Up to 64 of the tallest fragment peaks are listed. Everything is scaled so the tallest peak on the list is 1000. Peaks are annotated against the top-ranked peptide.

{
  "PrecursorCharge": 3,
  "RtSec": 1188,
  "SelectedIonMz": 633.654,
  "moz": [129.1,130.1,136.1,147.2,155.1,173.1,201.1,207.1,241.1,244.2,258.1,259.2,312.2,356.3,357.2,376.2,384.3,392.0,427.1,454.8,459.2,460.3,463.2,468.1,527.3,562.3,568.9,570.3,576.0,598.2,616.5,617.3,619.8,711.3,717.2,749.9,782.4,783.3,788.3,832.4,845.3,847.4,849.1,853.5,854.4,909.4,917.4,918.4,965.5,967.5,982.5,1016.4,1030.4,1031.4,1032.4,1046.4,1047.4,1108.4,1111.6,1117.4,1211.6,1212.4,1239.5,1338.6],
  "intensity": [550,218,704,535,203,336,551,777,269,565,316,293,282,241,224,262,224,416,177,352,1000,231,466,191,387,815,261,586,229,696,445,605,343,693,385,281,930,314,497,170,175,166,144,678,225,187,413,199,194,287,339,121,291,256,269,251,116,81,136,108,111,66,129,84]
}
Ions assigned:
147.2 y1 +K
459.2 y4 +PSQ
717.2 y6 +EE
788.3 y7 +A
917.4 y8 +E
1046.4 y9 +E
1117.4 y10 +A
527.3 b4
598.2 b5 +A
711.3 b6 +L
356.3 b6^2
782.4 b7 +A
392.0 b7^2
853.5 b8 +A
427.1 b8^2
982.5 b9 +E
1111.6 b10 +E
129.1 a1 or y1-H2O
460.3 y4 M+1
783.3 b7 M+1
854.4 b8 M+1
918.4 y8 M+1
1047.4 y9 M+1
Best candidate: RQLEALAAEEAEEPSQK (99%)
Bond coverage: 10 of 16; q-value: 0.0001; Taxon: Xenopus laevis

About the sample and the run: Species of origin: Xenopus laevis. Sample conditions: material: egg extract; extract: biotinylated H3.3 N-terminal tail peptide pull-down, streptavidin beads. Proteins were digested with trypsin. Instrument: Orbitrap Fusion; fragmentation: HCD. Fragment masses are of low resolution, good to about 0.5 m/z.